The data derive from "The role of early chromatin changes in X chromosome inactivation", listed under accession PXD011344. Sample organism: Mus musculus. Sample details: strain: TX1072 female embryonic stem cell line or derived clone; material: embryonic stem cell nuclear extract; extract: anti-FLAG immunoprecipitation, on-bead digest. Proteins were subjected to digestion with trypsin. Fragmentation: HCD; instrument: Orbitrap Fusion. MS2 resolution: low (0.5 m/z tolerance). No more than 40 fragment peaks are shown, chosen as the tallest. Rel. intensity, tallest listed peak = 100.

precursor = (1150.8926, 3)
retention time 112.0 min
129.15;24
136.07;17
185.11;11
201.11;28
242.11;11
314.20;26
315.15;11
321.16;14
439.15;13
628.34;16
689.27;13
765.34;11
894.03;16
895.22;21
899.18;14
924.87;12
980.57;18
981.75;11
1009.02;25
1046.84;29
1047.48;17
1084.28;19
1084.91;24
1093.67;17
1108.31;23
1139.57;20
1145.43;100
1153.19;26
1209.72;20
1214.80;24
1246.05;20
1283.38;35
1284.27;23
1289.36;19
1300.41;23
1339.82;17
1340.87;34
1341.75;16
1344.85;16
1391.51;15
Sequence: EALLSSAVDHGSDEARFWQDLMNIAGTTLSSK with an M+1 precursor
Conf.: 15%
Other candidates: EALLSSAVDHGSDEARFWQ(+0.98)DLMNIAGTTLSSK (10%); EALLSSAVDHGSDEARFWQDLMN(+0.98)IAGTTLSSK (5%)
Ion assignments (first sequence): 321.16 [y3 +SSK]; 1084.91 [y19^2]; 201.11 [b2 +EA]; 314.20 [b3 +L]; 1108.31 [b20^2]; 129.15 [y1-H2O]; 1139.57 [a12]